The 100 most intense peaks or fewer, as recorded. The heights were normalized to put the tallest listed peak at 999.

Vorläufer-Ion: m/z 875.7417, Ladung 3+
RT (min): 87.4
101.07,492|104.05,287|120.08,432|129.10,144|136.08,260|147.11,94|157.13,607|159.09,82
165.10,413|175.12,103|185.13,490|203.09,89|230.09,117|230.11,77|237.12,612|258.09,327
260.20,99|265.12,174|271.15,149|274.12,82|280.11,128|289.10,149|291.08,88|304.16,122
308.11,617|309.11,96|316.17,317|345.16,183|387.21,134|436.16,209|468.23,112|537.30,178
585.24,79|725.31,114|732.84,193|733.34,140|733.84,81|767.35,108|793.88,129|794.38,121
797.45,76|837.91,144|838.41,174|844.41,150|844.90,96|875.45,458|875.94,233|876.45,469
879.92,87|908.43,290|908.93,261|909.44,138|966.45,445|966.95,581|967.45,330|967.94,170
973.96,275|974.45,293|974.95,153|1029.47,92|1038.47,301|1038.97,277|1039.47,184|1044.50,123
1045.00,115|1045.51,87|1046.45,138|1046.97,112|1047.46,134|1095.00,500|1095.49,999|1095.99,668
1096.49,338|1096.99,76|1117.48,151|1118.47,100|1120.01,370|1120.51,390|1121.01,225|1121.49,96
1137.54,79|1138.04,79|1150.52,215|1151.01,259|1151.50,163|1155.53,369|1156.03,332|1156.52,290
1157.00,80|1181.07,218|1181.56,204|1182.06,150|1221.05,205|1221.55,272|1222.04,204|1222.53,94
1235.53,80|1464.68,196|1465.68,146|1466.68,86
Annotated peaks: 237.12 -> a2 | 101.07 -> immonium Q | 974.45 -> b17-H2O²⁺ iso1 | 973.96 -> b17-H2O²⁺ | 136.08 -> immonium Y | 1181.07 -> y20²⁺ | 265.12 -> b2 | 974.95 -> b17-H2O²⁺ iso2 | 1046.45 -> y8-H2O | 1047.46 -> y8-H2O iso1 | 1044.50 -> y18²⁺ | 304.16 -> y2 | 1045.00 -> y18²⁺ iso1 | 175.12 -> y1 | 1045.51 -> y18²⁺ iso2 | 159.09 -> immonium W | 1235.53 -> y10 | 1137.54 -> y19²⁺ | 1138.04 -> y19²⁺ iso1
Candidate: TYSWDNAQVILVGNKC[+57.0215]DLEDER, 90%
Elemental formula: C112H173N31O40S; Precursor error: -5.5 ppm; Intensity explained: 16%; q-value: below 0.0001; Protein match: Ras-related protein Rab-3D (Rab3d, P35276); Residues: 122-143; Protein's organism: Mus musculus; Measured neutral mass: 2624.203 Da
Probably co-isolated: FC[+57.0215]QPC[+57.0215]PC[+57.0215]PLPHLANFAESC[+57.0215]YR [z=3] - 308.11 -> b2 | 436.16 -> b3 | 585.24 -> y4 | 1117.48 -> y9 | 1464.68 -> y12

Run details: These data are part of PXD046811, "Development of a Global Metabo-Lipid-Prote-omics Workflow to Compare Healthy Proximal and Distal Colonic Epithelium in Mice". Source organism: Mus musculus. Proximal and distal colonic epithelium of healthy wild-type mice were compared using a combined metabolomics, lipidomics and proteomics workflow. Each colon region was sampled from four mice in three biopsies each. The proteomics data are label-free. Conditions of this sample: genotype: wild type; health: healthy. Protease used: trypsin. The peptide ions were fragmented by HCD; the mass spectrometer was Q Exactive HF-X.